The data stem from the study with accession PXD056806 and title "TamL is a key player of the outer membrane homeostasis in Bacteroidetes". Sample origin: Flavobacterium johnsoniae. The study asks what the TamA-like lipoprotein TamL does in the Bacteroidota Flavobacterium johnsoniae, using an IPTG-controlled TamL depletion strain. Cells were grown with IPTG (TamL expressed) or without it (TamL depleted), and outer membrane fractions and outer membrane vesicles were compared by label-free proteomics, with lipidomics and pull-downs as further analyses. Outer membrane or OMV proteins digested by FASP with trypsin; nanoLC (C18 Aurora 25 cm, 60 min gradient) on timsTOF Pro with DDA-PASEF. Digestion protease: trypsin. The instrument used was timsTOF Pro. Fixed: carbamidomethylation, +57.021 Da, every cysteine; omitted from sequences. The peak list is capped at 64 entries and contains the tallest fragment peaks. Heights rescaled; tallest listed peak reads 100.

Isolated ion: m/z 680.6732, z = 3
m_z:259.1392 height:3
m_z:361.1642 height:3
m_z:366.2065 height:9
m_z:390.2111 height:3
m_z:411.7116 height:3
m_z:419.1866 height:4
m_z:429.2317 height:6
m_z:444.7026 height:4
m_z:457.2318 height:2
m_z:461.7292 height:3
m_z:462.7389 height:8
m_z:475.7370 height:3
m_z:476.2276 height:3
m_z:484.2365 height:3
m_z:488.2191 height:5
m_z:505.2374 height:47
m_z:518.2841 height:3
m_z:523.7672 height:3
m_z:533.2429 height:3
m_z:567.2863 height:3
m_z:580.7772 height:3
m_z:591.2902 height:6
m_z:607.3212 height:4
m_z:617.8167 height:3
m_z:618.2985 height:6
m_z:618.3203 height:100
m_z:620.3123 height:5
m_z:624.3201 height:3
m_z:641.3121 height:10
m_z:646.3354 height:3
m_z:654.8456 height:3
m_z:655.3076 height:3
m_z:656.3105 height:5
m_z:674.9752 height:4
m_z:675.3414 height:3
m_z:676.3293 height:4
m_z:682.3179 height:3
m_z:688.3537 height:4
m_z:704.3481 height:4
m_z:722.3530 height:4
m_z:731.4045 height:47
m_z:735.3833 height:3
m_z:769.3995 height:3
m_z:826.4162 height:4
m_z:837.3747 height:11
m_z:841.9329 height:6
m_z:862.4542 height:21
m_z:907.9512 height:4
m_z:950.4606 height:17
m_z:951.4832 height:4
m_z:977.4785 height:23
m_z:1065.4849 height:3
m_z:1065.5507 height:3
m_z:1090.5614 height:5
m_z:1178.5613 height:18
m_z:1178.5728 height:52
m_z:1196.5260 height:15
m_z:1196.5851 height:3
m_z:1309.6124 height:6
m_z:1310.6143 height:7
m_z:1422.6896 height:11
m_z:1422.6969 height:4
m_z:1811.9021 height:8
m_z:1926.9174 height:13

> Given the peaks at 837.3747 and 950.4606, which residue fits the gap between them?
The observed gap, 113.0859, agrees with the residue mass of leucine or isoleucine (L/I), 113.0841.

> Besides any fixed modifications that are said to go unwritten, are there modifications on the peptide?
Negative.

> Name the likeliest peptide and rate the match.
LDEVDHQILDMLIDNTR
Chance of being right: 99%

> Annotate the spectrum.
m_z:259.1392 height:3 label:y2-NH3
m_z:361.1642 height:3 label:unassigned
m_z:366.2065 height:9 label:y6 2+
m_z:390.2111 height:3 label:y3
m_z:411.7116 height:3 label:unassigned
m_z:419.1866 height:4 label:b7 2+
m_z:429.2317 height:6 label:unassigned
m_z:444.7026 height:4 label:unassigned
m_z:457.2318 height:2 label:b4
m_z:461.7292 height:3 label:unassigned
m_z:462.7389 height:8 label:unassigned
m_z:475.7370 height:3 label:b8 2+
m_z:476.2276 height:3 label:unassigned
m_z:484.2365 height:3 label:unassigned
m_z:488.2191 height:5 label:unassigned
m_z:505.2374 height:47 label:y4
m_z:518.2841 height:3 label:unassigned
m_z:523.7672 height:3 label:b9-NH3 2+
m_z:533.2429 height:3 label:unassigned
m_z:567.2863 height:3 label:unassigned
m_z:580.7772 height:3 label:b10-H2O 2+
m_z:591.2902 height:6 label:unassigned
m_z:607.3212 height:4 label:unassigned
m_z:617.8167 height:3 label:unassigned
m_z:618.2985 height:6 label:unassigned
m_z:618.3203 height:100 label:y5
m_z:620.3123 height:5 label:unassigned
m_z:624.3201 height:3 label:unassigned
m_z:641.3121 height:10 label:unassigned
m_z:646.3354 height:3 label:unassigned
m_z:654.8456 height:3 label:unassigned
m_z:655.3076 height:3 label:b11 2+
m_z:656.3105 height:5 label:unassigned
m_z:674.9752 height:4 label:unassigned
m_z:675.3414 height:3 label:unassigned
m_z:676.3293 height:4 label:unassigned
m_z:682.3179 height:3 label:unassigned
m_z:688.3537 height:4 label:unassigned
m_z:704.3481 height:4 label:unassigned
m_z:722.3530 height:4 label:unassigned
m_z:731.4045 height:47 label:y6
m_z:735.3833 height:3 label:unassigned
m_z:769.3995 height:3 label:unassigned
m_z:826.4162 height:4 label:unassigned
m_z:837.3747 height:11 label:b7
m_z:841.9329 height:6 label:y14 2+
m_z:862.4542 height:21 label:y7
m_z:907.9512 height:4 label:unassigned
m_z:950.4606 height:17 label:b8
m_z:951.4832 height:4 label:unassigned
m_z:977.4785 height:23 label:y8
m_z:1065.4849 height:3 label:unassigned
m_z:1065.5507 height:3 label:unassigned
m_z:1090.5614 height:5 label:y9
m_z:1178.5613 height:18 label:unassigned
m_z:1178.5728 height:52 label:b10
m_z:1196.5260 height:15 label:unassigned
m_z:1196.5851 height:3 label:unassigned
m_z:1309.6124 height:6 label:b11
m_z:1310.6143 height:7 label:b11 13C
m_z:1422.6896 height:11 label:unassigned
m_z:1422.6969 height:4 label:b12
m_z:1811.9021 height:8 label:y15
m_z:1926.9174 height:13 label:y16